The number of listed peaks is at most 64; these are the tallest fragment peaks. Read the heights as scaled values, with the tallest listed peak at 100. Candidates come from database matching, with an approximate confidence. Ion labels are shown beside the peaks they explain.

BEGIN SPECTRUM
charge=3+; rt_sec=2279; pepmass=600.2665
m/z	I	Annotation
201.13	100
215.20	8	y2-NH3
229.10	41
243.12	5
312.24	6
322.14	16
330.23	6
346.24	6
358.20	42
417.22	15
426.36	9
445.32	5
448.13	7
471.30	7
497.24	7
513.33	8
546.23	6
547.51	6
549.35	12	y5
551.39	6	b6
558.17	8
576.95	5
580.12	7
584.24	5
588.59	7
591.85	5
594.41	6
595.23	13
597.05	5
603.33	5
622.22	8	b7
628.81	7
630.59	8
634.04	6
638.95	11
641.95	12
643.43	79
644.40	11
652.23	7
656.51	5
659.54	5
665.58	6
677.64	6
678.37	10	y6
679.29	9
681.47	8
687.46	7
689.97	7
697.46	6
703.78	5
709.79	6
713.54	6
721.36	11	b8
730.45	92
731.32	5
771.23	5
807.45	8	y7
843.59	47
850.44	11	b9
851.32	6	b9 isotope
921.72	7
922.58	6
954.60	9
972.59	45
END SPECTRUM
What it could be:
1. [Gln->pyro-Glu]-QSGASHAVEAAEETSEGR, fairly high
Calculated monoisotopic mass: 1797.7765 Da
Mass error: +0.6 ppm
Matched intensity: 9%
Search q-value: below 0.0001
Organism: Toxoplasma gondii

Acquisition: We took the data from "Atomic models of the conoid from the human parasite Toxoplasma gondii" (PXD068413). The sample comes from Toxoplasma gondii. Digestion: trypsin. The instrument in this experiment was Orbitrap Eclipse. Fragments were measured at unit resolution, so match them within 0.5 m/z.